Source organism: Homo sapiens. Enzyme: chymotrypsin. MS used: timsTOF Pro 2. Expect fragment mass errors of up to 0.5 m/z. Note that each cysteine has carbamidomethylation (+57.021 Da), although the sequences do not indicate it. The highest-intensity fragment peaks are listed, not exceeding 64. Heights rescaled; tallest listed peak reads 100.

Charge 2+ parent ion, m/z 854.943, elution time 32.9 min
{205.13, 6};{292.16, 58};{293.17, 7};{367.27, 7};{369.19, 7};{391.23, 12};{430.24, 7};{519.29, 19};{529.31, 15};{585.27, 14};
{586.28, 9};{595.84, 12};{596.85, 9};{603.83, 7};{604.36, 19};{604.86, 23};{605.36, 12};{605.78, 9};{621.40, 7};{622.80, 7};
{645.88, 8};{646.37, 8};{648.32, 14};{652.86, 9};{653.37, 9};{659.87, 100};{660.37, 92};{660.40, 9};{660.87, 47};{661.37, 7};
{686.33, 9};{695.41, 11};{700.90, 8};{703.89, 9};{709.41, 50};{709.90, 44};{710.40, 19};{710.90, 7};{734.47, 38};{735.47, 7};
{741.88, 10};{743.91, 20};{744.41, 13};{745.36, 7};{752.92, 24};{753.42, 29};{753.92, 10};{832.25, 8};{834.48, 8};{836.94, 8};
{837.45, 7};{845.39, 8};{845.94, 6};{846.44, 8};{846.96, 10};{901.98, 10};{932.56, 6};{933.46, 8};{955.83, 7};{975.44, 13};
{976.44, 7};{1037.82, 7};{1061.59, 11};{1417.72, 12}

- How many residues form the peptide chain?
  Number of residues: 15.

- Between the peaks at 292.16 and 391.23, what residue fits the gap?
  Spacing 99.07 -> valine (V), residue mass 99.07.

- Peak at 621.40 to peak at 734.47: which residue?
  The separation is 113.07, consistent with leucine or isoleucine (L/I) at residue mass 113.08.

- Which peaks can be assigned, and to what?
  205.13 y1, 292.16 y2, 391.23 y3, 519.29 y4, 595.84 b11(2+), 604.36 b6-NH3 or y10-H2O(2+), 621.40 b6, 648.32 y5, 659.87 b12(2+), 709.41 b13(2+), 734.47 b7, 735.47 b7 iso1, 741.88 y13(2+), 752.92 b14(2+), 845.94 precursor-H2O(2+), 932.56 b9, 975.44 y8, 976.44 y8 iso1, 1061.59 b10, 1417.72 b13

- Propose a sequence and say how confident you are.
  LLVTGHIPTEEQVSW
ID confidence: very strong, 99%
Other possibilities: none close

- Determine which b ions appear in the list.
  b6, b7, b9, b10, b11, b12, b13 and b14.